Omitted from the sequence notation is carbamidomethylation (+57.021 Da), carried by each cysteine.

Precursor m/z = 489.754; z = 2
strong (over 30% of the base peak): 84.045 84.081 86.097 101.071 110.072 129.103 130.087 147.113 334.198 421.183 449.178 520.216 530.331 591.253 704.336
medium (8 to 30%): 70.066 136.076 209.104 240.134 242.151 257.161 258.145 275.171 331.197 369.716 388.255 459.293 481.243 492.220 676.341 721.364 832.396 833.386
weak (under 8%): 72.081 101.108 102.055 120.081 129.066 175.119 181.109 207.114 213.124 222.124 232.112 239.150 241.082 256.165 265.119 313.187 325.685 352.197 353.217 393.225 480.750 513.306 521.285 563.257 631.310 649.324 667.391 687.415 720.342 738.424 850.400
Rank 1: [Gln->pyro-Glu]-QEAHAALQK - 99%
PTMs: cyclisation to pyroglutamate on the N-terminus
Chemical formula: C42H67N13O14
Calculated monoisotopic mass: 977.4930 Da
Backbone bonds with an ion: 7 of 8
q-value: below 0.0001
Source protein: Proteasome subunit beta (NEZAVI_LOCUS10653, A0A9P0HGK4)
Location: 203-211
Species: Nezara viridula
Measured neutral mass: 977.493 Da
Residues the ladder does not order: Q1-E2
Fragment assignments: a1+ 84.045; imm. K-NH3 84.081; imm. L/I 86.097; imm. Q 101.071; imm. K 101.108; imm. E 102.055; imm. H 110.072; y1-H2O+ 129.103; y1-NH3+ 130.087; y1+ 147.113; int. AH-CO 181.109; int. AH 209.104; b2+ 241.082; int. LQ 242.151; int. AAL 256.165; y2-H2O+ 257.161; y2-NH3+ 258.145; y2+ 275.171; int. ALQ 313.187; y6-NH3++ 325.685; y6++ 334.198; y7++ 369.716; y3+ 388.255; int. HAAL 393.225; a4+ 421.183; b4+ 449.178; y4+ 459.293; precursor-H2O++ 480.750; precursor-NH3++ 481.243; a5+ 492.220; y5-NH3+ 513.306; b5+ 520.216; y5+ 530.331; a6+ 563.257; b6+ 591.253; y6+ 667.391; a7+ 676.341; b7+ 704.336; y7+ 738.424; b8+ 832.396

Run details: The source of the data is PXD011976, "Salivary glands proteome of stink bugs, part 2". The biological material was derived from Nezara viridula. Salivary glands from four mature females dissected, crushed and sonicated in extraction buffer; reduced, alkylated, cleaned up with a 2D Clean-Up Kit, digested in solution with trypsin; LC-MS/MS on Q Exactive Plus, positive ion mode. The sample: material: salivary glands; sex and stage: mature female; extract: soluble protein extract, trypsin digest. Proteolysis was carried out with trypsin. What were the spectra measured on? Q Exactive Plus.